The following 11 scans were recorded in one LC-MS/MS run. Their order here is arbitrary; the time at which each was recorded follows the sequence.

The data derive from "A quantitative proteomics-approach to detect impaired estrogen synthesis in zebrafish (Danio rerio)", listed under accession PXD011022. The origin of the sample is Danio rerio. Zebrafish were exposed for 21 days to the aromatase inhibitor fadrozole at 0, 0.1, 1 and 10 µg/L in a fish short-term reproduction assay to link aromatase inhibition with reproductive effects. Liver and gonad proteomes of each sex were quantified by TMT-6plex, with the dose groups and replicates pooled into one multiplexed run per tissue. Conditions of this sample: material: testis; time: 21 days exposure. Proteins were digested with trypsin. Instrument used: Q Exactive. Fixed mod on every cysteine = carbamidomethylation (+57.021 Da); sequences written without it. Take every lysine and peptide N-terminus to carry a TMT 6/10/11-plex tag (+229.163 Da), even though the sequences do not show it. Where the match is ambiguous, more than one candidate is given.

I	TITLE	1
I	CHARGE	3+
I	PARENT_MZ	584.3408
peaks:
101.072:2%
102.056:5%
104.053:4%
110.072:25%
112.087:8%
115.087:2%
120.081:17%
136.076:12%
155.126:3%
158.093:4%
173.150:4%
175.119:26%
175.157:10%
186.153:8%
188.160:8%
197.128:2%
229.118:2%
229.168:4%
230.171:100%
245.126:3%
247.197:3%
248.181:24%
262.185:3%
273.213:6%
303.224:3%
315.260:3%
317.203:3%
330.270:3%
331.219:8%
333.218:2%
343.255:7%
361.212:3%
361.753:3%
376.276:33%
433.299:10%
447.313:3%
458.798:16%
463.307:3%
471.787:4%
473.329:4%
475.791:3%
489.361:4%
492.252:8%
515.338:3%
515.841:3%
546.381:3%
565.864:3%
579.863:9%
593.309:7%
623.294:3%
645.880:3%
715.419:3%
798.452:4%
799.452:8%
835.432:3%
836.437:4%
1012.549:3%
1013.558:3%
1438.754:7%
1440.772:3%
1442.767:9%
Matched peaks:
m/z 175.119: y1 +R
m/z 593.309: y5
m/z 835.432: y7 +LE
m/z 331.219: b1 +T
m/z 458.798: b4++ +IKD
m/z 515.338: b5++ +L
m/z 579.863: b6++ +E
m/z 158.093: y1-NH3
m/z 245.126: y2-NH3
m/z 303.224: a1
m/z 102.056: Imm-E
m/z 104.053: Imm-M
m/z 112.087: Imm-R-NH3
m/z 230.171: tag ion
m/z 515.841: b5++ M+1
Suggested sequence: TIKDLEMTVSR
Certainty: 99%
Recorded at 41.3 min

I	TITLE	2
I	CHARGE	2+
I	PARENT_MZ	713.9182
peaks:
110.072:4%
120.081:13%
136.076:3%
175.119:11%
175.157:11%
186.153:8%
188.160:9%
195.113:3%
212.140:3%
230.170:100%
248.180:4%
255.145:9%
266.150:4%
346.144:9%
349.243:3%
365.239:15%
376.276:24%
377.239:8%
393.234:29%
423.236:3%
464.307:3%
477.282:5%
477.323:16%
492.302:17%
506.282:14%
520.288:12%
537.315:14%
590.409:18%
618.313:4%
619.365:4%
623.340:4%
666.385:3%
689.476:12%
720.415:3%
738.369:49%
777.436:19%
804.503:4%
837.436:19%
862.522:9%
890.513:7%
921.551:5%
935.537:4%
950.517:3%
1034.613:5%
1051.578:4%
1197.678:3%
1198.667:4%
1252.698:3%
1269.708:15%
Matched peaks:
m/z 376.276: y1 +K
m/z 477.323: y2 +T
m/z 590.409: y3 +I
m/z 689.476: y4 +V
m/z 804.503: y5 +D
m/z 935.537: y6 +M
m/z 1034.613: y7 +V
m/z 393.234: b1 +Y
m/z 492.302: b2 +V
m/z 623.340: b3 +M
m/z 738.369: b4 +D
m/z 837.436: b5 +V
m/z 950.517: b6 +I
m/z 1051.578: b7 +T
m/z 365.239: a1
m/z 464.307: a2
m/z 346.144: int VMD
m/z 136.076: Imm-Y
m/z 230.170: tag ion
Suggested sequence: YVMDVITK
Certainty: 99%
Recorded at 55.2 min

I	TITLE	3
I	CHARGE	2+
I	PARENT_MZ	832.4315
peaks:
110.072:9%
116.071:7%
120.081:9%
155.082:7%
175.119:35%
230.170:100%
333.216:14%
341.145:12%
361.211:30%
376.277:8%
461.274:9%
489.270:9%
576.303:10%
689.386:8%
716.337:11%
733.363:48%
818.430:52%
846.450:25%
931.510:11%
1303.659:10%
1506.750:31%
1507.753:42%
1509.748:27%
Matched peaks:
m/z 175.119: y1 +R
m/z 733.363: y7
m/z 846.450: y8 +L
m/z 1303.659: y12
m/z 361.211: b1 +M
m/z 489.270: b2 +Q
m/z 576.303: b3 +S
m/z 689.386: b4 +I
m/z 818.430: b5 +E
m/z 931.510: b6 +L
m/z 716.337: y7-NH3
m/z 333.216: a1
m/z 461.274: a2
m/z 155.082: int PG
m/z 341.145: int PGGE
m/z 120.081: Imm-F
m/z 230.170: tag ion
Suggested sequence: MQSIELPGGEFAR
Certainty: 99%
Recorded at 52.6 min

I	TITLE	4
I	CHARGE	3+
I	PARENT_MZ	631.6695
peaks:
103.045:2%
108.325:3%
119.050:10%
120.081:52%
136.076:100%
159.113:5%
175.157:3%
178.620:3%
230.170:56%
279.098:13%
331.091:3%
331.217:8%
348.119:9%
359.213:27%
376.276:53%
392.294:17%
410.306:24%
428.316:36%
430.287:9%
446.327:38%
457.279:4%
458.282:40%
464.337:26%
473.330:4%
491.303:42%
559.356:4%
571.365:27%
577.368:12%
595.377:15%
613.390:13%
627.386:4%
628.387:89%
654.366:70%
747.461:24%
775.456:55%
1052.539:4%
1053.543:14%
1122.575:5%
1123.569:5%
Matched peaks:
m/z 376.276: y1 +K
m/z 491.303: y2 +D
m/z 654.366: y3 +Y
m/z 359.213: b1 +E
m/z 458.282: b2 +V
m/z 571.365: b3 +I
m/z 628.387: b4 +G
m/z 775.456: b5 +F
m/z 1053.543: b7 +YD
m/z 1122.575: b8-H2O
m/z 331.217: a1
m/z 430.287: a2
m/z 747.461: a5
m/z 279.098: int YD
m/z 120.081: Imm-F
m/z 136.076: Imm-Y
m/z 230.170: tag ion
m/z 1123.569: b8-H2O M+1
Suggested sequence: EVIGFYDSVYDK
Certainty: 99%
Recorded at 70.0 min

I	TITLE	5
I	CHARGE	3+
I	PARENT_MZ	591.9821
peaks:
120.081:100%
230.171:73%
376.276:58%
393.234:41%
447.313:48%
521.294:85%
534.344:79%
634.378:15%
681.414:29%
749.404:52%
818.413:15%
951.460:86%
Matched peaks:
m/z 376.276: y1 +K
m/z 447.313: y2 +A
m/z 534.344: y3 +S
m/z 681.414: y4 +F
m/z 393.234: b1 +Y
m/z 521.294: b2 +Q
m/z 634.378: b3 +I
m/z 749.404: b4 +D
m/z 951.460: b6 +SD
m/z 120.081: Imm-F
m/z 230.171: tag ion
Suggested sequence: YQIDSDAAFSAK
Certainty: 99%
Recorded at 33.2 min

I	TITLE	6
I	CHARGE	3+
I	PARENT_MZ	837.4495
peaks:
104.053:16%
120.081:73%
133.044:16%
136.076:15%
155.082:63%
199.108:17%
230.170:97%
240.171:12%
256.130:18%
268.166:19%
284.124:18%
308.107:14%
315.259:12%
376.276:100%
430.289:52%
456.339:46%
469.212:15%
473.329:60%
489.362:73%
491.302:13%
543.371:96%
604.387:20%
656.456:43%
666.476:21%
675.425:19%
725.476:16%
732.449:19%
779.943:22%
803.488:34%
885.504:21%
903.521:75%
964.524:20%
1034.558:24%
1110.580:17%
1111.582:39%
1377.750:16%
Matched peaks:
m/z 376.276: y1 +K
m/z 489.362: y2 +L
m/z 604.387: y3 +D
m/z 675.425: y4 +A
m/z 732.449: y5 +G
m/z 803.488: y6 +A
m/z 1110.580: y8 +FC
m/z 1377.750: y11 +PGI
m/z 430.289: b2 +TV
m/z 543.371: b3 +I
m/z 656.456: b4 +L
m/z 903.521: b6 +CS
m/z 1034.558: b7 +M
m/z 885.504: b6-H2O
m/z 155.082: int PG
m/z 268.166: int PGI
m/z 308.107: int FC
m/z 104.053: Imm-M
m/z 120.081: Imm-F
m/z 133.044: Imm-C(cam)
m/z 230.170: tag ion
Suggested sequence: TVILCSMVPGIFCAGADLK
Certainty: 90%
Recorded at 118.1 min

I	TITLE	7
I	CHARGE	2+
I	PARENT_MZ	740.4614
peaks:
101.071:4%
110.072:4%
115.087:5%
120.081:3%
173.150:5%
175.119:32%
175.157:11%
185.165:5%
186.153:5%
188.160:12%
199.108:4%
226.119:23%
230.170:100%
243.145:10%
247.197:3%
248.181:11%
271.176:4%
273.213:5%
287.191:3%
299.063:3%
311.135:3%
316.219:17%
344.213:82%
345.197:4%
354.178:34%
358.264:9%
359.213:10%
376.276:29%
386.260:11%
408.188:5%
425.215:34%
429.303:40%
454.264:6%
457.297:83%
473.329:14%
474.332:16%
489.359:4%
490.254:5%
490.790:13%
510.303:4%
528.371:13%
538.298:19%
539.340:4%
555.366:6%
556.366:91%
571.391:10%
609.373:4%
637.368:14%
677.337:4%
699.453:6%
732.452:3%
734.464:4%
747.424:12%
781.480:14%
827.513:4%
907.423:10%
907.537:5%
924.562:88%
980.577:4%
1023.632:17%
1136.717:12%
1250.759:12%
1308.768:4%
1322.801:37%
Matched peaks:
m/z 175.119: y1 +R
m/z 571.391: y5
m/z 699.453: y6 +Q
m/z 827.513: y7 +Q
m/z 924.562: y8 +P
m/z 1023.632: y9 +V
m/z 1136.717: y10 +L
m/z 344.213: b1 +N
m/z 457.297: b2 +L
m/z 556.366: b3 +V
m/z 781.480: b5 +PQ
m/z 980.577: b7 +QA
m/z 271.176: y2-NH3
m/z 907.537: y8-NH3
m/z 539.340: b3-NH3
m/z 316.219: a1
m/z 429.303: a2
m/z 528.371: a3
m/z 226.119: int PQ
m/z 354.178: int PQQ
m/z 425.215: int PQQA
m/z 538.298: int PQQAL
m/z 637.368: int PQQALV
m/z 101.071: Imm-Q
m/z 230.170: tag ion
Suggested sequence: NLVPQQALVIR
Certainty: 99%
Recorded at 42.2 min

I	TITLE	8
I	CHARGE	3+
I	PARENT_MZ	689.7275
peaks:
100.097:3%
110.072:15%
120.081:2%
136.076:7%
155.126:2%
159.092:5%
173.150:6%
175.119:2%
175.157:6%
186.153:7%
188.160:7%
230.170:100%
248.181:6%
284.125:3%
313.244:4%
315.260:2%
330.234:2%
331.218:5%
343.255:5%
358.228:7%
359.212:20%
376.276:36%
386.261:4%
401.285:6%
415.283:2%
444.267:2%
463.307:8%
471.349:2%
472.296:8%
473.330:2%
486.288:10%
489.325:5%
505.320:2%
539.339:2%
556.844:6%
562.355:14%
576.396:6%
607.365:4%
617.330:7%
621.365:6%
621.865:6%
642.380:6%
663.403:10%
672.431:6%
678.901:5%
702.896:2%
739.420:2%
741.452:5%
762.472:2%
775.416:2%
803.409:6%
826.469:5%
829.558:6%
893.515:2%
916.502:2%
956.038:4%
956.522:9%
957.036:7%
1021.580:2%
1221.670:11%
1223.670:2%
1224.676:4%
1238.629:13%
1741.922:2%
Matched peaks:
m/z 376.276: y1 +K
m/z 562.355: y2 +W
m/z 663.403: y3 +T
m/z 826.469: y4 +Y
m/z 1238.629: y8
m/z 359.212: b1 +E
m/z 472.296: b2 +L
m/z 829.558: b3 +K
m/z 415.283: b3++
m/z 556.844: b6++ +PGE
m/z 621.365: b7++ +E
m/z 702.896: b8++ +Y
m/z 1224.676: b7-NH3
m/z 331.218: a1
m/z 284.125: int PGE
m/z 136.076: Imm-Y
m/z 159.092: Imm-W
m/z 230.170: tag ion
m/z 621.865: b7++ M+1
Suggested sequence: ELKPGEEYTWK
Certainty: 99%
Recorded at 33.4 min

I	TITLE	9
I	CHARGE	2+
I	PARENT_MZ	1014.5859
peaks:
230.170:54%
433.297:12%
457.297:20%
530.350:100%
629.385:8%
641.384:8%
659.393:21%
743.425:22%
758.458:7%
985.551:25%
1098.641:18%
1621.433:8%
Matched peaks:
m/z 433.297: y2 +GK
m/z 530.350: y3 +P
m/z 659.393: y4 +E
m/z 758.458: y5 +V
m/z 457.297: b2 +LN
m/z 629.385: b4 +AT
m/z 743.425: b5 +N
m/z 985.551: b7 +IE
m/z 1098.641: b8 +L
m/z 641.384: y4-H2O
m/z 230.170: tag ion
Suggested sequence: LNATNIELATVEPGK
Certainty: 99%
Recorded at 50.7 min

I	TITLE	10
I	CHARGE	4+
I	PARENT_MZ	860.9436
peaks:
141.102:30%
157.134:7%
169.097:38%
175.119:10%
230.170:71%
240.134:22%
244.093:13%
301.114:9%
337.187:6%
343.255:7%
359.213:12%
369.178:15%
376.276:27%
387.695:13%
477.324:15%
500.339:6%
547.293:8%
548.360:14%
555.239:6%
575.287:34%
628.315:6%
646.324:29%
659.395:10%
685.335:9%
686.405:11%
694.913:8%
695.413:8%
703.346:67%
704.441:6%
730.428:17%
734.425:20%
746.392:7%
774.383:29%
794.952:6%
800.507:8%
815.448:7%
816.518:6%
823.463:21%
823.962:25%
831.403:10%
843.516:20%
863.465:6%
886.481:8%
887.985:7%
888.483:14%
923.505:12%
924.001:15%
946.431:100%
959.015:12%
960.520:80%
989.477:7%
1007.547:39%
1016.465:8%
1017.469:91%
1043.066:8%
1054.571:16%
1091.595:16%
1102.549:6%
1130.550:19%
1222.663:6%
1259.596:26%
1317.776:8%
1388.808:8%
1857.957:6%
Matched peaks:
m/z 376.276: y1 +K
m/z 477.324: y2 +T
m/z 548.360: y3 +A
m/z 734.425: y5 +GE
m/z 863.465: y6 +E
m/z 960.520: y7 +P
m/z 1317.776: y8 +K
m/z 659.395: y8++
m/z 1388.808: y9 +A
m/z 694.913: y9++
m/z 730.428: y10++ +A
m/z 794.952: y11++ +E
m/z 823.463: y12++ +G
m/z 887.985: y13++ +E
m/z 923.505: y14++ +A
m/z 959.015: y15++ +A
m/z 1007.547: y16++ +P
m/z 1043.066: y17++ +A
m/z 1091.595: y18++ +P
m/z 359.213: b1 +E
m/z 575.287: b3 +SE
m/z 646.324: b4 +A
m/z 703.346: b5 +G
m/z 774.383: b6 +A
m/z 831.403: b7 +G
m/z 946.431: b8 +D
m/z 1017.469: b9 +A
m/z 1130.550: b10 +I
m/z 1259.596: b11 +E
m/z 628.315: b4-H2O
m/z 685.335: b5-H2O
m/z 547.293: a3
m/z 746.392: a6
m/z 989.477: a9
m/z 141.102: int PA-CO
m/z 169.097: int PA
m/z 240.134: int APA
m/z 244.093: int AGD
m/z 301.114: int GAGD
m/z 337.187: int PAPA
m/z 369.178: int PAAE
m/z 500.339: int AAK
m/z 555.239: int PAAEGE
m/z 230.170: tag ion
m/z 695.413: y9++ M+1
m/z 823.962: y12++ M+1
m/z 888.483: y13++ M+1
m/z 924.001: y14++ M+1
Suggested sequence: ESEAGAGDAIEPAPAAEGEAAKPEGEATK
Certainty: 99%
Recorded at 20.3 min

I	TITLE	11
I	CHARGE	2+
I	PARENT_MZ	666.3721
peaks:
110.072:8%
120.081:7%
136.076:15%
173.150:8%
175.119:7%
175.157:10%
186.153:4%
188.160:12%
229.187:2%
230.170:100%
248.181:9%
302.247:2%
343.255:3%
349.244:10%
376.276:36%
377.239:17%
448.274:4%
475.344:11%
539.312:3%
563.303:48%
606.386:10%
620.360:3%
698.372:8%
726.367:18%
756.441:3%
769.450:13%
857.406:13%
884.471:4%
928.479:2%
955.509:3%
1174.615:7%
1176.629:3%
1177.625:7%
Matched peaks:
m/z 376.276: y1 +K
m/z 475.344: y2 +V
m/z 606.386: y3 +M
m/z 769.450: y4 +Y
m/z 884.471: y5 +D
m/z 955.509: y6 +A
m/z 377.239: b1 +F
m/z 448.274: b2 +A
m/z 563.303: b3 +D
m/z 726.367: b4 +Y
m/z 857.406: b5 +M
m/z 349.244: a1
m/z 698.372: a4
m/z 120.081: Imm-F
m/z 136.076: Imm-Y
m/z 230.170: tag ion
Suggested sequence: FADYMVK
Certainty: 99%
Recorded at 49.6 min